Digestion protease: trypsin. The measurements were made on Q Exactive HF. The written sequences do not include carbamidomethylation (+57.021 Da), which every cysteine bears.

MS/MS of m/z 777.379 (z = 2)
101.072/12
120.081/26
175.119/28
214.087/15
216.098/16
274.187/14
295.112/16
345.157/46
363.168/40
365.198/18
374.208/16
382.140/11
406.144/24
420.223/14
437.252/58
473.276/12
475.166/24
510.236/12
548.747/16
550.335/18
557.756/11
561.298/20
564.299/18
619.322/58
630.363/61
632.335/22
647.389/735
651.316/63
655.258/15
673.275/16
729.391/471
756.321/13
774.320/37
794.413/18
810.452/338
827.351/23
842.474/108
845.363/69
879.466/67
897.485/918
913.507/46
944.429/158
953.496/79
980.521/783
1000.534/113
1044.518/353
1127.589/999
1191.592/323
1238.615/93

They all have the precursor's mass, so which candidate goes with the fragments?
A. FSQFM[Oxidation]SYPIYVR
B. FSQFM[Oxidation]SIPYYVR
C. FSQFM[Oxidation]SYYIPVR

The answer is A. Count of matched b and y ions: 11 for A, 9 for B and 9 for C.

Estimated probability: 99%
Ions assigned:
175.119: y1+
274.187: y2+
437.252: y3+
550.335: y4+
647.389: y5+
810.452: y6+
897.485: y7+
1044.518: y8+
1191.592: y9+
363.168: b3+
510.236: b4+
420.223: y3-NH3+
630.363: y5-NH3+
879.466: y7-H2O+
980.521: y8-CH4SO+
1127.589: y9-CH4SO+
651.316: y10-H2O++
345.157: b3-H2O+
216.098: internal SQ
295.112: internal FM[Oxidation]
374.208: internal YPI
473.276: internal PIYV
101.072: Q immonium
120.081: F immonium
Looks chimeric with: FDCHLTAVSTEASALPASVAER, charge 3, m/z 778.05; its peaks: y5+ 561.298, y6+ 632.335, b5+ 673.275, y7+ 729.391, b6+ 774.320, y8+ 842.474, b7+ 845.363, y9+ 913.507, b8+ 944.429